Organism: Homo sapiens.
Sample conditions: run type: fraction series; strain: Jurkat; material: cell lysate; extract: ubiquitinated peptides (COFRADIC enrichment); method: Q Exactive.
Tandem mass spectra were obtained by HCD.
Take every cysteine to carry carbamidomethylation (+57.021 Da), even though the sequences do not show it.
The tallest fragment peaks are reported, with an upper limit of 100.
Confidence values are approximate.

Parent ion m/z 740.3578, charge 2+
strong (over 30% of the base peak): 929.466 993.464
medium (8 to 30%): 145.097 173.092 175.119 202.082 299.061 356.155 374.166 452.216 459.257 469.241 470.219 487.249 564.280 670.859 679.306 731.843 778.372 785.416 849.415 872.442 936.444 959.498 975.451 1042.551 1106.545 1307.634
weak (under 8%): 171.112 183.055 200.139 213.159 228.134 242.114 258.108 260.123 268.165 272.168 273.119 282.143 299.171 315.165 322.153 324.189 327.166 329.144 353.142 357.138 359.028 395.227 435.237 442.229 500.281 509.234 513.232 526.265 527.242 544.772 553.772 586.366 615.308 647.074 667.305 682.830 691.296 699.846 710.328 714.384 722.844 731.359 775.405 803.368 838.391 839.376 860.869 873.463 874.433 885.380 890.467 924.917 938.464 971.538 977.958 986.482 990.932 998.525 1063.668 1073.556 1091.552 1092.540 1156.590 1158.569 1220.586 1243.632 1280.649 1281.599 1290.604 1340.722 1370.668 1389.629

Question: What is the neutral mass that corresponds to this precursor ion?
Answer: Multiplying (m/z − 1.00728) by 2 gives a neutral mass of 1478.701 Da.

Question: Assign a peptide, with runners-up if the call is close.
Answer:
  TASNLGSAVDELM(ox)R, probability 0.99

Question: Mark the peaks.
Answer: 145.097 is a2 | 171.112 is int(LG) | 173.092 is b2 | 175.119 is y1 | 200.139 is int(NL-CO) | 202.082 is int(SN) | 228.134 is int(NL) | 242.114 is b3-H2O | 260.123 is b3 | 273.119 is int(ASN) | 315.165 is int(SNL) | 322.153 is y2 | 356.155 is b4-H2O | 357.138 is b4-NH3 | 374.166 is b4 | 435.237 is y3 | 459.257 is a5 | 469.241 is b5-H2O | 470.219 is b5-NH3 | 487.249 is b5 | 500.281 is y4-CH4SO | 526.265 is b6-H2O | 527.242 is b6-NH3 | 544.772 is y10-H2O++ | 553.772 is y10++ | 564.280 is y4 | 615.308 is y5-CH4SO | 679.306 is y5 | 731.359 is prec-H2O++ | 731.843 is prec-NH3++ | 778.372 is y6 | 785.416 is y7-CH4SO | 849.415 is y7 | 872.442 is y8-CH4SO | 929.466 is y9-CH4SO | 936.444 is y8 | 975.451 is y9-H2O | 993.464 is y9 | 1042.551 is y10-CH4SO | 1106.545 is y10 | 1156.590 is y11-CH4SO | 1158.569 is b12 | 1220.586 is y11 | 1243.632 is y12-CH4SO | 1290.604 is y12-NH3 | 1307.634 is y12

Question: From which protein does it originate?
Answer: E3 ubiquitin-protein ligase HUWE1 (HUWE1, Q7Z6Z7), residues 655 to 668.

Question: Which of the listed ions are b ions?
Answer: b2, b3, b4, b5 and b12.